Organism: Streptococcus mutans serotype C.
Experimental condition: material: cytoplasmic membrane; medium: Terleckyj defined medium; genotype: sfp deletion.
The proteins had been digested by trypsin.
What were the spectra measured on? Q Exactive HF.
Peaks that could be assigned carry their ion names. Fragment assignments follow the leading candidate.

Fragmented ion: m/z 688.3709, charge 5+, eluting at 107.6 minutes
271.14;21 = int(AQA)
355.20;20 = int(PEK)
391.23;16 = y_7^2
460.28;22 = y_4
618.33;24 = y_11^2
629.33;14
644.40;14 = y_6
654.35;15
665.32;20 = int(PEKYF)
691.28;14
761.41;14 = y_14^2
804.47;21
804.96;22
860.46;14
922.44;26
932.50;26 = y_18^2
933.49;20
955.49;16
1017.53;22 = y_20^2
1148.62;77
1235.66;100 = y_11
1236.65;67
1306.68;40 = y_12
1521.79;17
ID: VIAQAPEKYFWAGIGDGISKAPEVEHAILEAK
Est. probability: 90%
Calculated monoisotopic mass: 3436.8031 Da; Mass error: +4.4 ppm; Cleavages seen: 8 of 31; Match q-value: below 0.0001; Protein's organism: Streptococcus mutans; Measured neutral mass: 3436.818 Da